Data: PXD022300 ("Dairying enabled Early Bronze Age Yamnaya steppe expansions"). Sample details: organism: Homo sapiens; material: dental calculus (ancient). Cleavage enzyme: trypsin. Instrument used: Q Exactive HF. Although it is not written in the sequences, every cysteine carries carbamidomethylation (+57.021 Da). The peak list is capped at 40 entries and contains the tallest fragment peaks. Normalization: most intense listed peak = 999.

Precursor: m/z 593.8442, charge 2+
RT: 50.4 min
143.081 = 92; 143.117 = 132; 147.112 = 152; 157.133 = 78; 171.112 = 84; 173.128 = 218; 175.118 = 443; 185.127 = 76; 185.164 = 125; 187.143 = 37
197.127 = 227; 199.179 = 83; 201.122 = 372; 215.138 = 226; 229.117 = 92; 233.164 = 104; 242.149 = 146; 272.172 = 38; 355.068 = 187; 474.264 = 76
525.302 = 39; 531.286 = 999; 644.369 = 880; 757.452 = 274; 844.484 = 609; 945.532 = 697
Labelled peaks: 175.118 y(1) +R, 474.264 y(4) +AVE, 531.286 y(5) +G, 644.369 y(6) +I, 757.452 y(7) +L, 844.484 y(8) +S, 945.532 y(9) +T, 143.081 b(2) +AA, 242.149 b(3) +V, 525.302 b(6)-H2O, 143.117 AV-CO internal, 171.112 AV internal, 173.128 VT-CO internal, 201.122 VT internal, 229.117 VE internal
Possible identities:
1) AAVTSLIGAVER (secure, 99%)
Modifications: none
Monoisotopic mass: 1185.6717 Da
Error: +1.8 ppm
Share of listed intensity explained: 79%
Backbone bonds with an ion: 8 of 11
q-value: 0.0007